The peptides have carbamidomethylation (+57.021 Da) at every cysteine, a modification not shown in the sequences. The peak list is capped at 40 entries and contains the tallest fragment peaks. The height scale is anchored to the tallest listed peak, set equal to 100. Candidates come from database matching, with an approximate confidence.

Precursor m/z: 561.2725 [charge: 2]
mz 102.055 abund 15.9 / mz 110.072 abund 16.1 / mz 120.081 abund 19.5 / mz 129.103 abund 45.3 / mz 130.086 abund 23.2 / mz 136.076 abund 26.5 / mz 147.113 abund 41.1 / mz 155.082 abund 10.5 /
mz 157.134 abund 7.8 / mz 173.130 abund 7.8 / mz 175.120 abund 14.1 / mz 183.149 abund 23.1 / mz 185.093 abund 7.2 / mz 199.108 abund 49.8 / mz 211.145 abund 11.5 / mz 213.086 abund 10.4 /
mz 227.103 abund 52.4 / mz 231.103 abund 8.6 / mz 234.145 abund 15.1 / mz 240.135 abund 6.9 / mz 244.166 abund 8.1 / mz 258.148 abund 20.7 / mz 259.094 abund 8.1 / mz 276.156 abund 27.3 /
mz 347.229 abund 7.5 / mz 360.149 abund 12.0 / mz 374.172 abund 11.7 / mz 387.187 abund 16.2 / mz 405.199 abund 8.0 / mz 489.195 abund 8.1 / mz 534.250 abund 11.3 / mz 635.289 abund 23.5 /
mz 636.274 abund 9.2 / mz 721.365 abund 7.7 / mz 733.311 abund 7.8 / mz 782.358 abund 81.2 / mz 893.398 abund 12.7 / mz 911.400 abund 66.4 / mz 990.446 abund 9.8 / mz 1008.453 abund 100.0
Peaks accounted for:
147.113 → y1 +K
276.156 → y2 +E
405.199 → y3 +E
635.289 → y5 +TE
782.358 → y6 +F
911.400 → y7 +E
1008.453 → y8 +P
211.145 → b2 +LP
129.103 → y1-H2O
130.086 → y1-NH3
258.148 → y2-H2O
387.187 → y3-H2O
893.398 → y7-H2O
990.446 → y8-H2O
183.149 → a2
199.108 → PE-CO internal
227.103 → PE internal
259.094 → EE internal
374.172 → PEF internal
102.055 → immonium E
120.081 → immonium F
ID: LPEFTEEEK
ID confidence: secure, 99%
Formula: C50H76N10O19 | Theoretical neutral mass: 1120.5288 Da | Share of listed intensity explained: 77% | Bonds covered: 7 of 8 | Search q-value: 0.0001 | Observed mass: 1120.530 Da

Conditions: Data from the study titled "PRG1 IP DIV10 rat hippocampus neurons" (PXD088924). The specimen is from Rattus norvegicus. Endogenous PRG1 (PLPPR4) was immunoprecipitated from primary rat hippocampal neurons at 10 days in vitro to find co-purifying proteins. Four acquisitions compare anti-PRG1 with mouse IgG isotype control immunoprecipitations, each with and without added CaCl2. Sample details: material: primary hippocampal neurons, immunoprecipitate; time: 10 days in vitro. Protease for the digest: trypsin. Measured on Q Exactive HF-X. Charge deconvolution was applied to those fragments whose charge was readable.